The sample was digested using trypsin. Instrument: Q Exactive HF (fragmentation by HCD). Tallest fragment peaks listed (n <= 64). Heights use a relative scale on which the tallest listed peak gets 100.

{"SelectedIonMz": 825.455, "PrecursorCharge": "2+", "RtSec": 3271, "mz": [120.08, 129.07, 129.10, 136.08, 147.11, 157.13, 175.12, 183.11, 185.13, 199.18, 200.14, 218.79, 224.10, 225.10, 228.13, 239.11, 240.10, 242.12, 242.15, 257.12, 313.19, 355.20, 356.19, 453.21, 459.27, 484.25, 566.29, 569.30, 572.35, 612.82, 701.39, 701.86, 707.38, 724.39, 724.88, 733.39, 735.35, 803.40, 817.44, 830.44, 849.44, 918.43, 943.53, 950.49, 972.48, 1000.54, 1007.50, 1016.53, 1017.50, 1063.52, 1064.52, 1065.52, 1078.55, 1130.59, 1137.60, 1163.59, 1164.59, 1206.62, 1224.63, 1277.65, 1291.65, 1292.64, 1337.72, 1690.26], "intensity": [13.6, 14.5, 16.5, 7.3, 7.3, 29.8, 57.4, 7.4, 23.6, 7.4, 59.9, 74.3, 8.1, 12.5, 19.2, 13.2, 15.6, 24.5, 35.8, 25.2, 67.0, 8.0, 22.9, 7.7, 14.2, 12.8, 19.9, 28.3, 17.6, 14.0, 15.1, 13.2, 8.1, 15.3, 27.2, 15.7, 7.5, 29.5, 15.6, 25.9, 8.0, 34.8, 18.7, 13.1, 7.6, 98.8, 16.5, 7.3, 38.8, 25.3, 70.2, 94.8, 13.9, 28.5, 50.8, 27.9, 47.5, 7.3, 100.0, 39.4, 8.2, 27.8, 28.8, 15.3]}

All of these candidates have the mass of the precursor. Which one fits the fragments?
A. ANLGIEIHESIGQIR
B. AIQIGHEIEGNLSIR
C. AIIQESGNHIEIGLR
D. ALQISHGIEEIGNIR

D = ALQISHGIEEIGNIR.

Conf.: almost certain
Matched peaks: y11 (1224.63), y9 (1000.54), b3 (313.19), int NI-CO (200.14), y1 (175.12), y10 (1137.60), int LQ (242.15), a2 (157.13), y12 (1337.72), y10 2+ (569.30), y13-NH3 2+ (724.88), y7 (830.44), b2 (185.13), int NI (228.13), y8 (943.53), y5 (572.35), y13 2+ (733.39), y13-H2O 2+ (724.39), y6 (701.39), y4 (459.27), y11 2+ (612.82), b10 (1078.55), int SH (225.10), b7 (707.38), y11-H2O (1206.62)